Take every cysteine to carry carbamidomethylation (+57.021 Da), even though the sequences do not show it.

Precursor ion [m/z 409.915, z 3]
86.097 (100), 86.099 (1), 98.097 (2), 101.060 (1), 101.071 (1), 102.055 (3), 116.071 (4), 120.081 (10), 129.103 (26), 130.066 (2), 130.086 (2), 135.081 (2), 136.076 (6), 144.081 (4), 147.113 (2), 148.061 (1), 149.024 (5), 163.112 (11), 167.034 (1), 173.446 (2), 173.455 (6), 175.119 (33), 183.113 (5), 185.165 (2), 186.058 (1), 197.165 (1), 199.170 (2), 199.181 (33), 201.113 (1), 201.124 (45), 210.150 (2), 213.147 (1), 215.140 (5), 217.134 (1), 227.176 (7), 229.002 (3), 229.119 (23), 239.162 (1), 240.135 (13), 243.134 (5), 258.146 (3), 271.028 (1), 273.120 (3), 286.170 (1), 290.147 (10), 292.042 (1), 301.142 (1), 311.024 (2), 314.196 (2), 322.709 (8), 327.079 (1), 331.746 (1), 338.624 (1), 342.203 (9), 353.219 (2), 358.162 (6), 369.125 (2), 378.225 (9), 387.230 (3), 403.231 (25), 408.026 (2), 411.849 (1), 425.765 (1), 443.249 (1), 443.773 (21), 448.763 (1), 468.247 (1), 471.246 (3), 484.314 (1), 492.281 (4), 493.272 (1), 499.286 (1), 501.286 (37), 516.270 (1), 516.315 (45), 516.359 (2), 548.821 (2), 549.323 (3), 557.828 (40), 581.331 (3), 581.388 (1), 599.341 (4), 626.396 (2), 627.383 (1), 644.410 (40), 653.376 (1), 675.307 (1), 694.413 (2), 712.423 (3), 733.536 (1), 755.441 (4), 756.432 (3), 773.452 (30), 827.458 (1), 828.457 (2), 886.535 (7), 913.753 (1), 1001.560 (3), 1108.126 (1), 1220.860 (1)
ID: ILDLEKLLDR, 0.99
Mods: none | Elemental formula: C55H98N14O17 | Theoretical neutral mass: 1226.7234 Da | Intensity explained: 80% | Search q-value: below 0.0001 | Neutral mass: 1226.723 Da
Peak labels: 86.097 [imm. L/I], 102.055 [imm. E], 175.119 [y_1], 199.181 [a_2], 201.124 [LD-CO internal], 215.140 [LE-CO internal], 227.176 [b_2], 229.119 [LD internal], 240.135 [EK-H2O internal], 243.134 [LE internal], 258.146 [EK internal], 273.120 [y_2-NH3], 290.147 [y_2], 314.196 [y_5-NH3²⁺], 322.709 [y_5²⁺], 342.203 [b_3], 358.162 [DLE internal], 378.225 [y_6-H2O²⁺], 387.230 [y_6²⁺], 403.231 [y_3], 443.773 [y_7²⁺], 471.246 [LDLE internal], 484.314 [LEKL internal], 492.281 [y_8-H2O²⁺], 499.286 [y_4-NH3], 501.286 [y_8²⁺], 516.315 [y_4], 548.821 [y_9-H2O²⁺], 549.323 [y_9-H2O²⁺ 13C], 557.828 [y_9²⁺], 626.396 [y_5-H2O], 627.383 [y_5-NH3], 644.410 [y_5], 694.413 [b_6-H2O], 712.423 [b_6], 755.441 [y_6-H2O], 756.432 [y_6-NH3], 773.452 [y_6], 886.535 [y_7], 1001.560 [y_8]

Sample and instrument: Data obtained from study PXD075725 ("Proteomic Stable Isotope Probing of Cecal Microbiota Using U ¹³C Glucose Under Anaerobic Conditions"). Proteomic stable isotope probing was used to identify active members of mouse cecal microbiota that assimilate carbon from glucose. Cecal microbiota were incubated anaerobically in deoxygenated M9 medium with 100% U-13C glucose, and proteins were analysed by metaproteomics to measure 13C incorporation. Sample conditions: organism: mouse cecal microbiota; treatment: 100% U-13C glucose labelling; medium: deoxygenated M9 medium with 0.3 g/L sodium thioglycolate; setting: anaerobic incubation. Proteins were proteolysed with trypsin. Mass spectrometer Orbitrap Fusion Lumos, fragmentation HCD.